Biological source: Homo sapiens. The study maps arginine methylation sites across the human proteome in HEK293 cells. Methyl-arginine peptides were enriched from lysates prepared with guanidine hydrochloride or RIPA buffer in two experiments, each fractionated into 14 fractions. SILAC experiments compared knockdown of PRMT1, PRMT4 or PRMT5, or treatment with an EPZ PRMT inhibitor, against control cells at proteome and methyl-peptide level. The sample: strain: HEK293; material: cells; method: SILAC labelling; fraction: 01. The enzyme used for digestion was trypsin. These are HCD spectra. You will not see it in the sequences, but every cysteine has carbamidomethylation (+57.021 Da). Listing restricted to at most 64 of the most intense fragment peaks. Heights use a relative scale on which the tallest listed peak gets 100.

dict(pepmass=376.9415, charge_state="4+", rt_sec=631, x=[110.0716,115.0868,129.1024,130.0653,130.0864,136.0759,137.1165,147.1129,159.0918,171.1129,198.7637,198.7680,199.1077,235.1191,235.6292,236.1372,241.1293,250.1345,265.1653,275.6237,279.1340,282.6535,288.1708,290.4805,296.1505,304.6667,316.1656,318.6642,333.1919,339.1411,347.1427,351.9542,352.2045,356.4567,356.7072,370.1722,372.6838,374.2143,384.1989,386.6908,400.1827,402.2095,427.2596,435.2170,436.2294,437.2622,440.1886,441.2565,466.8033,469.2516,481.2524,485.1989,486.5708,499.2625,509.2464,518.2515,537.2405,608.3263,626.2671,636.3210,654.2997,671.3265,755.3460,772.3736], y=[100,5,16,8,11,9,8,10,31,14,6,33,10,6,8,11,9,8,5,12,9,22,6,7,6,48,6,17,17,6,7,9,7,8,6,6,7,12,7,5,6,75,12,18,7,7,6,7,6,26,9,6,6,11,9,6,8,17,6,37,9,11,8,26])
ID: TRGSPHPTSNHWK
Conf.: near certain, 99%
Alternative assignments: nothing close
Mods: none; Formula: C65H97N23O19; Theoretical neutral mass: 1503.7331 Da; Share of listed intensity explained: 64%; Bonds covered: 8 of 12; Source protein: Ubiquitin carboxyl-terminal hydrolase 30 (USP30, Q70CQ3); Protein positions: 207-219; Residues whose order the peaks leave open: T1-S4, S9-N10
Ions assigned: {"y1": 147.11, "y2": 333.19, "y3^2+": 235.63, "y5": 671.33, "y6": 772.37, "y6^2+": 386.69, "y7^2+": 435.22, "y7^3+": 290.48, "b4": 402.21, "b5": 499.26, "b5^2+": 250.13, "b6": 636.32, "b6^2+": 318.66, "b10^2+": 518.25, "y1-H2O": 129.10, "y1-NH3": 130.09, "y2-NH3": 316.17, "y5-NH3": 654.30, "y6-NH3": 755.35, "b2-NH3": 241.13, "b4-H2O": 384.20, "b5-H2O": 481.25, "b10-H2O^2+": 509.25, "a4": 374.21, "a6": 608.33, "p-NH3^4+": 372.68, "int. PT-CO": 171.11, "int. PT": 199.11, "int. PH": 235.12, "int. SNH": 339.14, "int. PTSN": 400.18, "int. TSNH": 440.19, "int. PTSNH": 537.24, "immonium H": 110.07, "immonium W": 159.09}